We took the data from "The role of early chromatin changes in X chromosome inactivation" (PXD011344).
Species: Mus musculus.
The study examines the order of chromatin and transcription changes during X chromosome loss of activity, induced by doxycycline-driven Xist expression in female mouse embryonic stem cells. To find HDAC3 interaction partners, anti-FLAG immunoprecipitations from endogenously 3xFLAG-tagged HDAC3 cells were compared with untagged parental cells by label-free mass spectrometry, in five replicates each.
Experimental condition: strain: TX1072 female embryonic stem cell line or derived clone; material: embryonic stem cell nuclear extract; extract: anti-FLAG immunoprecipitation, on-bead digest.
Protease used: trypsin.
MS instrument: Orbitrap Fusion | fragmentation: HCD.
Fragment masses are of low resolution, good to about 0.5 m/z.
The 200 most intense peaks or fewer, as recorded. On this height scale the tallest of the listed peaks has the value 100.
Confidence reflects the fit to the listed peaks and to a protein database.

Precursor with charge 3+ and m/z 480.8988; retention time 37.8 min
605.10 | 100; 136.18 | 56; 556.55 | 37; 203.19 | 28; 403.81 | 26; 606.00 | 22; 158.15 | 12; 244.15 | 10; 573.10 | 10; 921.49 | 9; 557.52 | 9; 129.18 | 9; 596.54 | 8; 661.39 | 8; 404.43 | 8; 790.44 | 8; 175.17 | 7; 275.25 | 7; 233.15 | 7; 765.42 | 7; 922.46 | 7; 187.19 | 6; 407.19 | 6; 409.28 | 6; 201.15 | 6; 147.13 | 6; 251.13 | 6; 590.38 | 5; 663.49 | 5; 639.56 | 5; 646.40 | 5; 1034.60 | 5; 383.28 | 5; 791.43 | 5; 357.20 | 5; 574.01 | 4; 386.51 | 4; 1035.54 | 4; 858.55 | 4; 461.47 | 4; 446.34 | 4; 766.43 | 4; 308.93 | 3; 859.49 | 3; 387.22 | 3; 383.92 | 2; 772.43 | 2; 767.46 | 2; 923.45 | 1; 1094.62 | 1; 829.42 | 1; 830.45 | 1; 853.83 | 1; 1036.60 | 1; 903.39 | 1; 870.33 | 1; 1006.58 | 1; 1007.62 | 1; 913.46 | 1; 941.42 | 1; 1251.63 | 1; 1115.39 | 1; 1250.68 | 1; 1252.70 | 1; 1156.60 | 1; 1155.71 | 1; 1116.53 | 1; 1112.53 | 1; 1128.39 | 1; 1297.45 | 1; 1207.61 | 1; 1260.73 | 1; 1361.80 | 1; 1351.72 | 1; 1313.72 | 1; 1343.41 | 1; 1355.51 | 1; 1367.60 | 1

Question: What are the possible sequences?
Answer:
  YDQLMEAWEKK, confident

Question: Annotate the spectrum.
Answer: 129.18 y1-H2O+ or y2-H2O++; 136.18 immonium Y; 147.13 y1+; 251.13 a2+; 275.25 y2+; 404.43 y3+; 407.19 b3+; 461.47 y7++; 573.10 y9-H2O++; 590.38 y4+; 661.39 y5+; 772.43 y6-H2O+; 790.44 y6+; 791.43 y6+ isotope; 921.49 y7+; 922.46 y7+ isotope; 1034.60 y8+